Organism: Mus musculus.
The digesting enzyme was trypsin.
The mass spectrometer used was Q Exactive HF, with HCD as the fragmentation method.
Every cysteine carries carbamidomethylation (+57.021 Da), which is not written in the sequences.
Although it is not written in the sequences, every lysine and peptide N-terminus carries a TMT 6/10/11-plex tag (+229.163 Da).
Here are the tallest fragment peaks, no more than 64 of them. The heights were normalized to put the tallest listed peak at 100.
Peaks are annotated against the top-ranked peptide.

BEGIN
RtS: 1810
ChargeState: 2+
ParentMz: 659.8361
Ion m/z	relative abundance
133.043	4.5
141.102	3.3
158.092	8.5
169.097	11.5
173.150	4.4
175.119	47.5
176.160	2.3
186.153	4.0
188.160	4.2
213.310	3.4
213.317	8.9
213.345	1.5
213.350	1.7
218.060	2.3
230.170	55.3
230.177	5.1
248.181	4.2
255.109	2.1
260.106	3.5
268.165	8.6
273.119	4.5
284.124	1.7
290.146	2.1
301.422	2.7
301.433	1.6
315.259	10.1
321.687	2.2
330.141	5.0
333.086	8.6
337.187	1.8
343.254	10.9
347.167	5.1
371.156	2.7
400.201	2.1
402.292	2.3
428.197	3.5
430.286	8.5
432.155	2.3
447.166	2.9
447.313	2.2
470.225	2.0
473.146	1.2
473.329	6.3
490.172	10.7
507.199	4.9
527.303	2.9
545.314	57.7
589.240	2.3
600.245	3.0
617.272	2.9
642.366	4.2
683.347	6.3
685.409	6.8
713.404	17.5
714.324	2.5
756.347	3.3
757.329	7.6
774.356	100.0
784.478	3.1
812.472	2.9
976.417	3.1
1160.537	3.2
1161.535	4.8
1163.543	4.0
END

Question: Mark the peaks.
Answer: 175.119 is y1, 290.146 is y2, 347.167 is y3, 507.199 is y4, 774.356 is y7, 976.417 is y9, 343.254 is b1, 430.286 is b2, 545.314 is b3, 642.366 is b4, 713.404 is b5, 812.472 is b6, 158.092 is y1-NH3, 273.119 is y2-NH3, 330.141 is y3-NH3, 490.172 is y4-NH3, 589.240 is y5-NH3, 756.347 is y7-H2O, 757.329 is y7-NH3, 527.303 is b3-H2O, 315.259 is a1, 402.292 is a2, 685.409 is a5, 784.478 is a6, 141.102 is internal PA-CO, 169.097 is internal PA, 218.060 is internal CG, 260.106 is internal VC, 268.165 is internal PAV, 284.124 is internal DPA, 333.086 is internal CGD, 371.156 is internal SDPA, 428.197 is internal PAVC, 432.155 is internal VCGD, 600.245 is internal PAVCGD, 133.043 is imm. C(cam), 230.170 is intact tag

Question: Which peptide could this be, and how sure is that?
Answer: LSDPAVCGDR
Estimated confidence: confident, 99%

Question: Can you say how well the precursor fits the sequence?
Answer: Calculated m/z: 659.8348; error: +2.0 ppm.

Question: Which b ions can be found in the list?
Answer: b1, b2, b3, b4, b5 and b6.

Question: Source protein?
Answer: Syntaphilin (Snph, Q80U23), residues 218 to 227.

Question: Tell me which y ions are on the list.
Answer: y1, y2, y3, y4, y7 and y9.